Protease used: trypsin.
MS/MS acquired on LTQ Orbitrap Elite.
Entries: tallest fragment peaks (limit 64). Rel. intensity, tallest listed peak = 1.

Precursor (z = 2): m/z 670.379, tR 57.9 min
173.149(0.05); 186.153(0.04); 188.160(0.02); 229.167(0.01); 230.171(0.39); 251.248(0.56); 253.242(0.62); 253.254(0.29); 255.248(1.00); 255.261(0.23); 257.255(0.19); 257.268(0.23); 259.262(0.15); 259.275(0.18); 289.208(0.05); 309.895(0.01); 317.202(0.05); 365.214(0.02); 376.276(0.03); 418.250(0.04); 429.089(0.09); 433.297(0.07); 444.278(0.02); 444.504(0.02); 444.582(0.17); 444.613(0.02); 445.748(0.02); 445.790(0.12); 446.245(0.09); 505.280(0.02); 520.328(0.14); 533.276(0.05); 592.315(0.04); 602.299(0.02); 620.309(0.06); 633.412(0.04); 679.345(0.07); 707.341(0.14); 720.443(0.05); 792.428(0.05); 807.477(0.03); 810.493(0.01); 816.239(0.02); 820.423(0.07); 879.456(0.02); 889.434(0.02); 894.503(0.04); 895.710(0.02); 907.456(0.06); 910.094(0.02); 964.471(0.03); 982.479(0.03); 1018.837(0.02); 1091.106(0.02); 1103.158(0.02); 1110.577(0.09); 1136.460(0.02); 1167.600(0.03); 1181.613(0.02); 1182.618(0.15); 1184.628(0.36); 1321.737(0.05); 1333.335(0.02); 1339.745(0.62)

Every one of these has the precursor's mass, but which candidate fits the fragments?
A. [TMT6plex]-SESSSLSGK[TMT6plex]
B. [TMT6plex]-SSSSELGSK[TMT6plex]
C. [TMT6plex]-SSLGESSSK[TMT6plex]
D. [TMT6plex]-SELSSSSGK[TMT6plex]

A fits best. In terms of matched b and y ions, the counts are 15 for A, 7 for B, 3 for C and 9 for D.

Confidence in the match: 0.99
Peak assignments: p (1339.745), cleaved tag (230.171), b5 (707.341), y3 (520.328), b2 (446.245), b6 (820.423), y2 (433.297), a5 (679.345), b4 (620.309), b7 (907.456), a1 (289.208), b3 (533.276), a6 (792.428), b1 (317.202), y5 (720.443), a4 (592.315), y7 (894.503), y4 (633.412), a2 (418.250), y6 (807.477), y1 (376.276), b8 (964.471), a3 (505.280), b4-H2O (602.299), a7 (879.456)